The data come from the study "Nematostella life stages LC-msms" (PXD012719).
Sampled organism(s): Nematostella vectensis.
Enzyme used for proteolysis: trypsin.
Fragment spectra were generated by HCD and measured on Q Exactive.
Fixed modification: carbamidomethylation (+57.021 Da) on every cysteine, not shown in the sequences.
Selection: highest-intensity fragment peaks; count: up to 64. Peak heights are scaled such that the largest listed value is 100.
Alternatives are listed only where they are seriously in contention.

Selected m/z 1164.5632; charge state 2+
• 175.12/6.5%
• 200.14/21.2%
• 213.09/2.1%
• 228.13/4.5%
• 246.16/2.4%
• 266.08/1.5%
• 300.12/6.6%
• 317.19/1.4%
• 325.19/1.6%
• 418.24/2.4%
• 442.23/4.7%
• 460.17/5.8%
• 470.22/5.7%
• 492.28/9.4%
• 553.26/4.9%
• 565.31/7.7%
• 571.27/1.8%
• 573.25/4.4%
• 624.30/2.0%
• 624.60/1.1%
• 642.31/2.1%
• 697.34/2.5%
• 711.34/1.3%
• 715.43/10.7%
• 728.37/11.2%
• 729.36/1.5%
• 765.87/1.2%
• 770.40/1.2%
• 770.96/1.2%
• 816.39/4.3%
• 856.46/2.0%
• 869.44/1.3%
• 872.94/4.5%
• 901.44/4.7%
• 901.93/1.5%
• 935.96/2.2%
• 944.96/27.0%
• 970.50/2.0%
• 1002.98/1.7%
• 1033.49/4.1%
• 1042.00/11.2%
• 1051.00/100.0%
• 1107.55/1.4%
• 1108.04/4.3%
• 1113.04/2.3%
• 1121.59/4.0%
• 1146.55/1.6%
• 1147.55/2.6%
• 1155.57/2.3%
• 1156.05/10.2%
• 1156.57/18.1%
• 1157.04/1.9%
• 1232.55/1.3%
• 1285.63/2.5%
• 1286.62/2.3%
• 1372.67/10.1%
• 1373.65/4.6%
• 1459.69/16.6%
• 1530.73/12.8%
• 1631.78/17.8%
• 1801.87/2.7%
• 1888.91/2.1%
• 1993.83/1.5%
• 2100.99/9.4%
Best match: NIPDSGLTASSEWNKYFTAAR (near certain)
Chemical formula: C103H154N28O34 | Precursor error: -2.7 ppm | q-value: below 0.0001 | Protein match: Uncharacterized protein (NEMVEDRAFT_v1g247592, A7SV43) | Residues: 662-682 | Protein's organism: Nematostella vectensis
What each peak is:
- y1, 175.12
- a2, 200.14
- int PD, 213.09
- b2, 228.13
- y2, 246.16
- int PDS, 300.12
- y3, 317.19
- b3, 325.19
- y4, 418.24
- int PDSGL, 470.22
- y5, 565.31
- int PDSGLT, 571.27
- b7, 697.34
- y6-NH3, 711.34
- y6, 728.37
- y13++, 765.87
- y14++, 816.39
- y7, 856.46
- b9, 869.44
- y15++, 872.94
- y16++, 901.44
- y17-H2O++, 935.96
- y17++, 944.96
- y8, 970.50
- b19-NH3++, 1033.49
- b19++, 1042.00
- y19++, 1051.00
- y20++, 1107.55
- precursor-H2O++, 1155.57
- precursor-NH3++, 1156.05
- y9, 1156.57
- y10, 1285.63
- y11, 1372.67
- y12, 1459.69
- y13, 1530.73
- y14, 1631.78
- y16, 1801.87
- y17, 1888.91
- y19, 2100.99